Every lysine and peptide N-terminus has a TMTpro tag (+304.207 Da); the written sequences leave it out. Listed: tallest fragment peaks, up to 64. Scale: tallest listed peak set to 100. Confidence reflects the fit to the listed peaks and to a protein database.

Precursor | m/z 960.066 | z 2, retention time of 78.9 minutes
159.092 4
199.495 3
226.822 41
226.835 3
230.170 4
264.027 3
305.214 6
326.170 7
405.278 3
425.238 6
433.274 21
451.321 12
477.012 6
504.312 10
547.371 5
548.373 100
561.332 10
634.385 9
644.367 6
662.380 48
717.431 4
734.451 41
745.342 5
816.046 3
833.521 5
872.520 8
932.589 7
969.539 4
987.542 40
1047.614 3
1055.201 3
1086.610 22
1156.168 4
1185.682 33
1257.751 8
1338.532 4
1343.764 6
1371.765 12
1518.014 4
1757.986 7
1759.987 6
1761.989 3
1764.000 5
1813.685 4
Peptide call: QAGTPIDVVWPK
Assignment confidence: 0.99
Modified residues: only the fixed ones
Formula: C77[13C]14H145N17[15N]4O23
Calculated mass: 1918.1173 Da
Cleavages seen: 10 of 11
Observed mass: 1918.117 Da
Fragment annotation:
451.321 → y1
548.373 → y2
734.451 → y3
833.521 → y4
932.589 → y5
1047.614 → y6
1257.751 → y8
433.274 → b1
504.312 → b2
561.332 → b3
662.380 → b4
872.520 → b6
987.542 → b7
1086.610 → b8
1185.682 → b9
1371.765 → b10
717.431 → y3-NH3
644.367 → b4-H2O
969.539 → b7-H2O
405.278 → a1
634.385 → a4
1343.764 → a10
326.170 → internal PID
425.238 → internal PIDV
159.092 → imm(W)
305.214 → intact tag

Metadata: Peptides were produced with trypsin as the protease. Spectrometer: Orbitrap Fusion Lumos.